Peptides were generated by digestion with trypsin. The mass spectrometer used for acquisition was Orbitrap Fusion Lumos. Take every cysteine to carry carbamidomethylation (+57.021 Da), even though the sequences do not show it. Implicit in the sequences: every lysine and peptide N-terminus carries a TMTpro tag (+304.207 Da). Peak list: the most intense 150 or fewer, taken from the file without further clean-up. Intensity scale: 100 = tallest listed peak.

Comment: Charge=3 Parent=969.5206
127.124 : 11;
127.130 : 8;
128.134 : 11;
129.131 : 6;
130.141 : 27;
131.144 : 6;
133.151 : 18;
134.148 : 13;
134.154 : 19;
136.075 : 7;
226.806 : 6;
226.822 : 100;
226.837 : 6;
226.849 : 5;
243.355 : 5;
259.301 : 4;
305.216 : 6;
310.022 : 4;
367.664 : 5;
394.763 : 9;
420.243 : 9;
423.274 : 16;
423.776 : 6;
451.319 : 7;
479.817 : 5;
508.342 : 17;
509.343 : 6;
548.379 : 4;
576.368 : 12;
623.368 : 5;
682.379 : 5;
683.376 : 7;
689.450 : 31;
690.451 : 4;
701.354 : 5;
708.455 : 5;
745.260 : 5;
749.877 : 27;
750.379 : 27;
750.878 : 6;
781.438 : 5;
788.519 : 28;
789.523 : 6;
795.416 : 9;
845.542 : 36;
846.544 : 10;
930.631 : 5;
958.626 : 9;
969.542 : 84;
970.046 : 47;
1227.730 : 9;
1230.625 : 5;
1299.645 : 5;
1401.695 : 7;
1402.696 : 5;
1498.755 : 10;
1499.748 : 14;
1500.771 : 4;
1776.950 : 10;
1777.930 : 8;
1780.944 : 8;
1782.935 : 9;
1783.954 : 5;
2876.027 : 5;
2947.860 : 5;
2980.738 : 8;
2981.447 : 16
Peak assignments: 451.32 (y1), 508.34 (y2), 623.37 (y3), 795.42 (y5), 1401.70 (y10), 701.35 (y10 2+), 1498.76 (y11), 749.88 (y11 2+), 576.37 (b3), 689.45 (b4), 788.52 (b5), 845.54 (b6), 958.63 (b7), 1227.73 (b10-H2O), 930.63 (a7), 136.08 (imm(Y)), 305.22 (tag ion), 127.12 (reporter ion), 127.13 (reporter ion), 128.13 (reporter ion), 129.13 (reporter ion), 130.14 (reporter ion), 131.14 (reporter ion), 133.15 (reporter ion), 134.15 (reporter ion), 134.15 (reporter ion), 509.34 (y2 isotope), 690.45 (b4 isotope), 750.38 (y11 2+ isotope), 750.88 (y11 2+ 2nd isotope), 789.52 (b5 isotope), 846.54 (b6 isotope), 1402.70 (y10 isotope), 1499.75 (y11 isotope)
Proposed peptides: {"GTLLVGLEGTYPPFSFQGDDGK": "confident, 99%"}
Theoretical neutral mass: 2905.5359 Da
Error: +1.4 ppm
Bond coverage: 11 of 21
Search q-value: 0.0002
Measured neutral mass: 2905.540 Da
Order not fixed by the main ion series: G1-L3, E8-Y11, P13-Q17, G18-D19